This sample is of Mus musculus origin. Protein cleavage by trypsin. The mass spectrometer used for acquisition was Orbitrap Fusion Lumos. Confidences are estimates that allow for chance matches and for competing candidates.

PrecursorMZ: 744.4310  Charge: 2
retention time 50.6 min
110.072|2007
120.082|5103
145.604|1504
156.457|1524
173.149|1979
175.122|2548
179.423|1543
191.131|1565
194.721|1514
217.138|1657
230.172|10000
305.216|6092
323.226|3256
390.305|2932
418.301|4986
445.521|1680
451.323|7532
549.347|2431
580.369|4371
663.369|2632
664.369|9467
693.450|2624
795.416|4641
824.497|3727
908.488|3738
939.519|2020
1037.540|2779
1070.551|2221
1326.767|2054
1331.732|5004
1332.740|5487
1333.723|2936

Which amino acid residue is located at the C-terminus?
Lysine [K].

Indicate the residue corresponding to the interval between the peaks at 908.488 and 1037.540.
They sit 129.052 apart, and that matches glutamate (E) (residue mass 129.043).

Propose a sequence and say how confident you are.
[TMTpro]-LMDMLEK[TMTpro] (firm)

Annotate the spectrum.
664.369 b3, 451.323 y1, 305.216 whole tag, 418.301 b1, 795.416 b4, 580.369 y2, 908.488 b5, 824.497 y4, 390.305 a1, 1037.540 b6, 693.450 y3, 549.347 b2, 1070.551 y6, 939.519 y5

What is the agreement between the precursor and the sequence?
A theoretical m/z of 744.4265 puts the error at +6.0 ppm.

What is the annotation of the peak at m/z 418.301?
mz=418.301; ion=b1; description=the first residue (L), charge 1+

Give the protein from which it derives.
Kinase suppressor of Ras 2 (Ksr2, Q3UVC0), residues 925 to 931.